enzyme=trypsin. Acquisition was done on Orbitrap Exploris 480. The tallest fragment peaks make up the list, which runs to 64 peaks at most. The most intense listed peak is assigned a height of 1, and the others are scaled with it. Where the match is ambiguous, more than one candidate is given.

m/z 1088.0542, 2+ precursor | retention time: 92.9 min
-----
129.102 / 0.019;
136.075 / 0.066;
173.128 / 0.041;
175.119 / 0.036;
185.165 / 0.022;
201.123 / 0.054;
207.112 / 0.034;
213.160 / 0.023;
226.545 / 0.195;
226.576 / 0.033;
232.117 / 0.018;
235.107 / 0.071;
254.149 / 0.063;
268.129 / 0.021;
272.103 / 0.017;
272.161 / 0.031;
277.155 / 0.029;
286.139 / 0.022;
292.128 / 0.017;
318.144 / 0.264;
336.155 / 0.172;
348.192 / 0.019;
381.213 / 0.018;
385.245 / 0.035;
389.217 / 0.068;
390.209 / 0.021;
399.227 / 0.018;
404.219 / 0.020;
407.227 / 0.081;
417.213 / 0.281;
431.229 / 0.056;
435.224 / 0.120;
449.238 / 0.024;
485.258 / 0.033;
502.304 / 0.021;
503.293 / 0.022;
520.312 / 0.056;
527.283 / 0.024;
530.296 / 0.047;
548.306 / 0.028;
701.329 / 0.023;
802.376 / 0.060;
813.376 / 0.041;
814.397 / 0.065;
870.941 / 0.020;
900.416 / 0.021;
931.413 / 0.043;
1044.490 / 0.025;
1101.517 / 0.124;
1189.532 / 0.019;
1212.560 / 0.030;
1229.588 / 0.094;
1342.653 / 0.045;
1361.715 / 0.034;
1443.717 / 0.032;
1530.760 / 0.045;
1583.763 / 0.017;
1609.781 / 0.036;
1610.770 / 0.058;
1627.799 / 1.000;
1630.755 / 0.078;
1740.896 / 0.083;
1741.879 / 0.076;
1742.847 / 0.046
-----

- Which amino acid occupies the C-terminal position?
  R, arginine.

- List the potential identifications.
  YATVIPSTIQGLETSEYFR
Assignment confidence: very high

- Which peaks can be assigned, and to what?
  1627.799 y14, 417.213 b4-H2O, 318.144 b3-H2O, 336.155 b3, 1101.517 y9, 435.224 b4, 1229.588 y10, 1740.896 y15, 407.227 a4, 235.107 b2, 136.075 Y immonium, 814.397 y14²⁺, 254.149 int(ATV-H2O), 802.376 y6, 1610.770 y14-NH3, 520.312 a5, 201.123 int(TV), 530.296 b5-H2O, 1342.653 y11, 1530.760 y13, 931.413 y7, 173.128 int(TV-CO), 175.119 y1, 1609.781 y14-H2O, 385.245 int(ATVI), 207.112 a2, 485.258 y3, 1443.717 y12, 272.161 int(ATV), 1212.560 y10-NH3, 548.306 b5, 1044.490 y8, 527.283 int(PSTIQ), 213.160 int(VI), 701.329 y5, 185.165 int(VI-CO), 286.139 int(PST), 268.129 int(PST-H2O), 870.941 y15²⁺, 399.227 int(IPST)